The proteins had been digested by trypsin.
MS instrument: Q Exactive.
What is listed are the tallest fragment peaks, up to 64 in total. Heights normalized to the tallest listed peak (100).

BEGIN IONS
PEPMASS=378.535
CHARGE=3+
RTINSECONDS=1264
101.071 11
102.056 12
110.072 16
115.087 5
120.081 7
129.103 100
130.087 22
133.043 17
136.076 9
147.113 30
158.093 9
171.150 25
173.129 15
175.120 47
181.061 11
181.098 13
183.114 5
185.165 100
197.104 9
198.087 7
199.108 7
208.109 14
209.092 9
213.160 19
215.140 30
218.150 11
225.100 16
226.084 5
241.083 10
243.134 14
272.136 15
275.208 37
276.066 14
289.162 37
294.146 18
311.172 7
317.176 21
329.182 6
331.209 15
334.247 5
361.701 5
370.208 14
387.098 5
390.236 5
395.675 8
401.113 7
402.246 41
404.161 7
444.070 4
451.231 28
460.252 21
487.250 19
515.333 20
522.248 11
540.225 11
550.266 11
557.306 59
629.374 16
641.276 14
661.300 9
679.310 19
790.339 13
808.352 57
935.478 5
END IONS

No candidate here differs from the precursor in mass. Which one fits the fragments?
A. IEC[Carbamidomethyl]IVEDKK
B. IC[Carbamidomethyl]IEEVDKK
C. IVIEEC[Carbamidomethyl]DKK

(C)

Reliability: 0.99
What each peak is: a(2) at 185.165; y(1)-H2O at 129.103; y(6) at 808.352; y(2) at 275.208; y(1) at 147.113; y(1)-NH3 at 130.087; b(2) at 213.160; y(5) at 679.310; C(cam) immonium at 133.043; y(6)-H2O at 790.339; E immonium at 102.056; y(4) at 550.266; y(5)-H2O at 661.300; y(6)-H2O^2 at 395.675; int(C[Carbamidomethyl]DK) at 404.161; y(3) at 390.236